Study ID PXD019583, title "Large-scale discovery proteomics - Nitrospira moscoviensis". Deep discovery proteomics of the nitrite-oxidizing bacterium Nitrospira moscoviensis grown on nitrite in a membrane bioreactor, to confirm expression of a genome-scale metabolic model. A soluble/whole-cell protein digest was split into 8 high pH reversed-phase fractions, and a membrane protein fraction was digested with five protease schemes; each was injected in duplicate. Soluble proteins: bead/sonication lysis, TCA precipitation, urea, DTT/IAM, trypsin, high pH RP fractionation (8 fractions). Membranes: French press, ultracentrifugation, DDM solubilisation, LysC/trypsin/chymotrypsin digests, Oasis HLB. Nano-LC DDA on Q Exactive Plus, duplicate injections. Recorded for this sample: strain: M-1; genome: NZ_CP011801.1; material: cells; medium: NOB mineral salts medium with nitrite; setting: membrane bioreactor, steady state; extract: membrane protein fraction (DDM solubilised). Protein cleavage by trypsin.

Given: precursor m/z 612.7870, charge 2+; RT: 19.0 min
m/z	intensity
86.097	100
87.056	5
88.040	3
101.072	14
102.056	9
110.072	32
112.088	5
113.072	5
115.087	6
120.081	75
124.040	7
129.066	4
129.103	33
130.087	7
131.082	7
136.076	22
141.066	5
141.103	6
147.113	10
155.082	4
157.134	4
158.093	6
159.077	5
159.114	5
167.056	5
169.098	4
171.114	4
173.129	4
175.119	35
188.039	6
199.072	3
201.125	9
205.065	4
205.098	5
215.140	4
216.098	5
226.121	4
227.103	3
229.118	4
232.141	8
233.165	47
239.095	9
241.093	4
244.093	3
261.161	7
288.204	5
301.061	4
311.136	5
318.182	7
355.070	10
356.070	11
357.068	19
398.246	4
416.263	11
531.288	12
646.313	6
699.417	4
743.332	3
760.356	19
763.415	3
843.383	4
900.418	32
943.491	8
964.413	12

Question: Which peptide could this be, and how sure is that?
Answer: {"LFGM[+15.9949]NDDQIR": "99%"}

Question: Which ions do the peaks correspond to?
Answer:
86.097,imm L/I
87.056,imm N
88.040,imm D
101.072,imm Q
112.088,imm R-NH3
120.081,imm F
158.093,y1-NH3
175.119,y1
205.065,internal-GM[+15.9949]
205.098,internal-FG
216.098,internal-DQ-CO
233.165,a2
244.093,internal-DQ
261.161,b2
288.204,y2
318.182,b3
416.263,y3
531.288,y4
646.313,y5
743.332,y6-NH3
760.356,y6
900.418,y8-CH4SO
964.413,y8

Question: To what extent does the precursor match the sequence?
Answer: -0.8 ppm, based on a calculated m/z of 612.7875.

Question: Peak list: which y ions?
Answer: y1, y2, y3, y4, y5, y6 and y8.

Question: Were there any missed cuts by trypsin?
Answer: There are none.

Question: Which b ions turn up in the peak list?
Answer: b2 and b3.